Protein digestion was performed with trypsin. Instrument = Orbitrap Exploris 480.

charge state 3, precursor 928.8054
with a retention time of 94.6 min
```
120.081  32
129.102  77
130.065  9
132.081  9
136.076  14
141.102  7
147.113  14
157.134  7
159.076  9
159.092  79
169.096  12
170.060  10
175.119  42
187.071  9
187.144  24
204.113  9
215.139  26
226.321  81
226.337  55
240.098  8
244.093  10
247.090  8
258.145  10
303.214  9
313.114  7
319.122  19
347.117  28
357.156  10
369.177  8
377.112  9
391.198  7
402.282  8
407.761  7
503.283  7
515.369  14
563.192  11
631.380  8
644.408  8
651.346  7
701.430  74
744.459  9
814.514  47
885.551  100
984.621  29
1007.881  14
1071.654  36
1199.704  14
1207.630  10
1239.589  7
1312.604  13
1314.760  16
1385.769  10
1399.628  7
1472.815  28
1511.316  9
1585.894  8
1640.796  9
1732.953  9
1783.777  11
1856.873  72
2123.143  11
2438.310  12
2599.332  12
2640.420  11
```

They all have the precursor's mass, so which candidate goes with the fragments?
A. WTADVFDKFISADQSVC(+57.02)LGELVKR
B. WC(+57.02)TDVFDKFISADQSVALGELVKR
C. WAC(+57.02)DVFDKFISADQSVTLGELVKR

WC(+57.02)TDVFDKFISADQSVALGELVKR, option B.

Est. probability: 0.99
Assignments:
- 120.081: imm F
- 159.076: internal SA
- 159.092: imm W
- 175.119: y1
- 187.071: internal AD
- 244.093: internal DQ
- 258.145: internal SVA
- 303.214: y2
- 319.122: a2
- 347.117: b2
- 377.112: internal C(+57.02)TD
- 391.198: internal FDK
- 402.282: y3
- 407.761: y7^2
- 515.369: y4
- 563.192: b4
- 644.408: y5
- 701.430: y6
- 814.514: y7
- 885.551: y8
- 984.621: y9
- 1071.654: y10
- 1199.704: y11
- 1312.604: b10
- 1385.769: y13
- 1399.628: b11
- 1472.815: y14
- 1585.894: y15
- 1732.953: y16
- 1783.777: b15-17
- 2123.143: y19
- 2438.310: y22